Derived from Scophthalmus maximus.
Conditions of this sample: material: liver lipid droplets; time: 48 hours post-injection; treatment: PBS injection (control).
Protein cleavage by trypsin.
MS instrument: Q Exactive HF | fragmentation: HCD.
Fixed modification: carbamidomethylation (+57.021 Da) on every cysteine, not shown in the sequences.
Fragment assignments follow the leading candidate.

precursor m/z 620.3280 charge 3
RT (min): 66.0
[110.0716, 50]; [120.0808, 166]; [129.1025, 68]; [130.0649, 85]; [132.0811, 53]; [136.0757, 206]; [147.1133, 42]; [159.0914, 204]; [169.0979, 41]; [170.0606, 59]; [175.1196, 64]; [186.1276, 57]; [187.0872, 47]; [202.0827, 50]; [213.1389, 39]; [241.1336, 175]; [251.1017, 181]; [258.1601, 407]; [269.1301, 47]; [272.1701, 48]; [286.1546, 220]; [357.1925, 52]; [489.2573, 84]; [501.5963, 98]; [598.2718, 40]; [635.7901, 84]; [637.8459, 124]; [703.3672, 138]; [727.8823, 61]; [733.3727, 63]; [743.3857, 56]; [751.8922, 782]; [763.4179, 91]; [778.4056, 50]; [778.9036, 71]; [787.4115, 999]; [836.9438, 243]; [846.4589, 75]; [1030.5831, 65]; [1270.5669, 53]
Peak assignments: 120.0808 (imm. F), 159.0914 (imm. W), 169.0979 (internal AP), 175.1196 (y1), 258.1601 (a2), 272.1701 (y2), 286.1546 (b2), 357.1925 (b3), 501.5963 (y12+++), 637.8459 (y10++), 703.3672 (y11++), 743.3857 (y12-NH3++), 751.8922 (y12++), 778.4056 (y13-H2O++), 778.9036 (y13-NH3++), 787.4115 (y13++), 836.9438 (y14++)
Best match: WVAPMTEELFNLRPR (confidence 0.99)
Formula: C85H131N23O22S
Calculated mass: 1857.9560 Da
Precursor error: +3.3 ppm
Intensity explained: 68%
Backbone bonds with an ion: 7 of 14
Measured neutral mass: 1857.962 Da
Stretches of unproven order: T6-R13